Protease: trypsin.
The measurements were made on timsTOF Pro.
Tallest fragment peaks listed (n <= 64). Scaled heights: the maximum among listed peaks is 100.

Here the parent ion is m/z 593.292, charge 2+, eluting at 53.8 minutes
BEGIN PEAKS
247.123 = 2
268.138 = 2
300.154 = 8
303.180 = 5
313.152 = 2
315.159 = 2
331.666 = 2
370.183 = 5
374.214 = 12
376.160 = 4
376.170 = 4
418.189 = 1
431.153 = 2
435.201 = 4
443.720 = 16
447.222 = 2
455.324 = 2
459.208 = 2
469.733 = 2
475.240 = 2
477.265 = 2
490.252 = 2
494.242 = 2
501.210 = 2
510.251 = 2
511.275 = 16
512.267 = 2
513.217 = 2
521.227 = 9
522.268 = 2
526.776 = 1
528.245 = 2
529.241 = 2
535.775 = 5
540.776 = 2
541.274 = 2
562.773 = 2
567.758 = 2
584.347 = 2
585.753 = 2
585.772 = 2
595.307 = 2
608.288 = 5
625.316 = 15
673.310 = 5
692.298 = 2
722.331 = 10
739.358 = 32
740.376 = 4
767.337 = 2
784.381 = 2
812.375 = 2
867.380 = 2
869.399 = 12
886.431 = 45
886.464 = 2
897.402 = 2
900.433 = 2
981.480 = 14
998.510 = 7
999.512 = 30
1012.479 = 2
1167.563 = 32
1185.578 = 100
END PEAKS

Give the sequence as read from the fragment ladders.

The precursor at m/z 593.292 with charge 2+ has a neutral mass of 1184.569 Da.

Beginning at water plus a proton (19.018), read the y ions from the C-terminus:
y2 303.180: +284.162 = a mass that would fit Q + R
y3 374.214: +71.034 = A
y4 511.275: +137.061 = H
y5 625.316: +114.041 = N
y6 739.358: +114.042 = N
y7 886.431: +147.073 = F
y8 999.512: +113.081 = L/I
Between the last y ion and the whole peptide (MH+): 186.06 = a mass that would fit W, or A + D, or E + G

b ions read from the N-terminal end; the starting point is a proton (1.007):
b 300.154: +299.147 = a mass that would fit L/I + W
b 447.222: +147.068 = F
b 812.375: +365.153 = a stretch that the mass alone does not identify
From the last b ion up to MH+ less water: 355.19 = a stretch that the mass alone does not identify

Putting the steps together: <186.06>LFNNHA<284.162>. This is not a full sequence. Each L may be isoleucine.

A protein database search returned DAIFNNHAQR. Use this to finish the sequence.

Gap 186.06 -> DA (186.064)
Gap 284.162 -> QR (284.160)
Whole peptide: calculated 1184.569 Da, measured 1184.569.

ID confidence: secure, 99%
Explained peaks:
| m/z | ion |
|---|---|
| 303.180 | y2 |
| 374.214 | y3 |
| 511.275 | y4 |
| 625.316 | y5 |
| 739.358 | y6 |
| 370.183 | y6 2+ |
| 886.431 | y7 |
| 443.720 | y7 2+ |
| 999.512 | y8 |
| 535.775 | y9 2+ |
| 300.154 | b3 |
| 447.222 | b4 |
| 812.375 | b7 |
| 494.242 | y4-NH3 |
| 608.288 | y5-NH3 |
| 722.331 | y6-NH3 |
| 869.399 | y7-NH3 |
| 435.201 | y7-NH3 2+ |
| 1185.578 | precursor |
| 376.160 | int. FNN |
| 513.217 | int. FNNH |